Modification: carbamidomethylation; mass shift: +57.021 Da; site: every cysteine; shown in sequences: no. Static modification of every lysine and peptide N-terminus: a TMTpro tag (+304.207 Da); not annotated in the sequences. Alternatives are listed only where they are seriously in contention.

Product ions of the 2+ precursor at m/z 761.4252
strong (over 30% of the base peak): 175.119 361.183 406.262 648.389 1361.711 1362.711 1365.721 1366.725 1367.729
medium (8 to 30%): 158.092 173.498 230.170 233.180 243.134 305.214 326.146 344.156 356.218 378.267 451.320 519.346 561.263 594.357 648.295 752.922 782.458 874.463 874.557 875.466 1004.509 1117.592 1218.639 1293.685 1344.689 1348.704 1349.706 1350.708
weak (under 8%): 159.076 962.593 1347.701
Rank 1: TLELISAEGER (firm, 99%)
Modifications: only the fixed ones
Error: -0.8 ppm
Explained intensity: 33%
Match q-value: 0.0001
Species: Rattus norvegicus
Measured neutral mass: 1520.836 Da
Peak labels:
ion	m/z
y1	175.119
y3	361.183
y5	561.263
y6	648.295
y8	874.463
b1	406.262
b2	519.346
b3	648.389
b5	874.557
y1-NH3	158.092
y3-NH3	344.156
a1	378.267
int(LEL)	356.218
cleaved tag	305.214

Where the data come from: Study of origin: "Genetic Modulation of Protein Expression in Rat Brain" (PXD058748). Origin (species): Rattus norvegicus. Conditions of this sample: material: whole brain. Enzyme: trypsin. Spectra were acquired by HCD fragmentation; the instrument was Orbitrap Fusion.